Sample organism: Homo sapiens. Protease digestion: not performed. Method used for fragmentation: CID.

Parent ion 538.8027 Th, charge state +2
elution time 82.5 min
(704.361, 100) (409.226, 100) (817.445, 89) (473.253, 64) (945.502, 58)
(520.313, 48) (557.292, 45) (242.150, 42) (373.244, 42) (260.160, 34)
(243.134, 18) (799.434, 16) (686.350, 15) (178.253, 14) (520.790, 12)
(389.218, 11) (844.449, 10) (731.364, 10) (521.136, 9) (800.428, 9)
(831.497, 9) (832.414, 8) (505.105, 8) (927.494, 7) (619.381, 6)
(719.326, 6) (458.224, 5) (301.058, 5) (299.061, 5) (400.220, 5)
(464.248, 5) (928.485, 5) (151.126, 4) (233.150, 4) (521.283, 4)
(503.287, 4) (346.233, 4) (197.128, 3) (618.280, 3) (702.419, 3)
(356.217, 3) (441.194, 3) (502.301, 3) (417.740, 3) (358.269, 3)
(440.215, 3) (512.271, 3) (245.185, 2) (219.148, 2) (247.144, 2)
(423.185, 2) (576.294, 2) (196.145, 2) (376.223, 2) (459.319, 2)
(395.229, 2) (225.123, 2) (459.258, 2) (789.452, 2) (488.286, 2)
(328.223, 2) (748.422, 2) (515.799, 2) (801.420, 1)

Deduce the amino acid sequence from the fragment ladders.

The precursor at m/z 538.8027 with charge 2+ has a neutral mass of 1075.591 Da.

Reading the y ions from the C-terminus, with water plus a proton (19.018) as the start:
y2 260.160: +241.142 = possibly L/I + Q
y3 373.244: +113.084 = L/I
y4 520.313: +147.069 = F
y5 619.381: +99.068 = V
y6 748.422: +129.041 = E
Gap between the last y ion and the whole peptide (MH+): 328.18 = residues left unassigned

b series, N-terminal residue first, counted from a proton (1.007):
b2 242.150: +241.143 = possibly L/I + Q
b4 458.224: +216.074 = possibly C + L/I, or D + T, or E + S
b5 557.292: +99.068 = V
b6 704.361: +147.069 = F
b7 817.445: +113.084 = L/I
b8 945.502: +128.057 = Q
What remains between the final b ion and the whole peptide (MH+, less water)? 113.09 = L/I

Given the precursor mass, the b ion at 242.150 and the y ion at 748.422 break bonds that are 87.03 apart: S

Together the steps give {241.143}SEVFLQL, with each open stretch written as its mass. I and L are not distinguished.

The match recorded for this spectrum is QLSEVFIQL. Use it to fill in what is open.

241.143 Da is QL, whose residues add up to 241.143.
The peptide's calculated mass is 1075.591 Da.

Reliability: 99%
Ions assigned: 260.160 -> y2+, 373.244 -> y3+, 520.313 -> y4+, 619.381 -> y5+, 748.422 -> y6+, 242.150 -> b2+, 458.224 -> b4+, 557.292 -> b5+, 704.361 -> b6+, 817.445 -> b7+, 945.502 -> b8+, 243.134 -> y2-NH3+, 356.217 -> y3-NH3+, 502.301 -> y4-H2O+, 503.287 -> y4-NH3+, 225.123 -> b2-NH3+, 440.215 -> b4-H2O+, 441.194 -> b4-NH3+, 686.350 -> b6-H2O+, 799.434 -> b7-H2O+, 927.494 -> b8-H2O+, 928.485 -> b8-NH3+, 789.452 -> a7+, 219.148 -> int VF-CO, 247.144 -> int VF, 389.218 -> int FIQ, 488.286 -> int VFIQ